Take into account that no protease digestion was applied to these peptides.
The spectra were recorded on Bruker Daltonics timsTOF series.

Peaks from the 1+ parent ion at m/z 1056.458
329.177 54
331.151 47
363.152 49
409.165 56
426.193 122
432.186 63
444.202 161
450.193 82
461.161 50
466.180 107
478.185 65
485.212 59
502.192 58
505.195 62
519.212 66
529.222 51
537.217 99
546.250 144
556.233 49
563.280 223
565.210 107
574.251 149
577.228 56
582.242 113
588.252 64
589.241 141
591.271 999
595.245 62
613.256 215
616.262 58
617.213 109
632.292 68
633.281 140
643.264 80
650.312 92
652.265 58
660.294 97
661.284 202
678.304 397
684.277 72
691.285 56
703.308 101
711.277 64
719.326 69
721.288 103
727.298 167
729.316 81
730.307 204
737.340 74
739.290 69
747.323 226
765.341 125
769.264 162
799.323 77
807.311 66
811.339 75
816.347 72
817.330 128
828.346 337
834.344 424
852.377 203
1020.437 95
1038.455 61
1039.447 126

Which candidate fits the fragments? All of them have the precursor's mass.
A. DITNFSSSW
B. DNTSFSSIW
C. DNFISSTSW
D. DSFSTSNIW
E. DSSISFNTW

A fits best. For the b and y ions, the match counts are 7 for A, 4 for B, 2 for C, 2 for D and 1 for E.

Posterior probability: 99%
Fragment assignments:
ion	m/z
int. ITN	329.177
int. FSSS	409.165
b4-H2O	426.193
b4	444.202
int. TNFS	450.193
a5	563.280
b5-NH3	574.251
b5	591.271
y5-H2O	595.245
y5	613.256
a6	650.312
b6-H2O	660.294
b6-NH3	661.284
b6	678.304
y6	727.298
a7	737.340
b7-H2O	747.323
b7	765.341
y7	828.346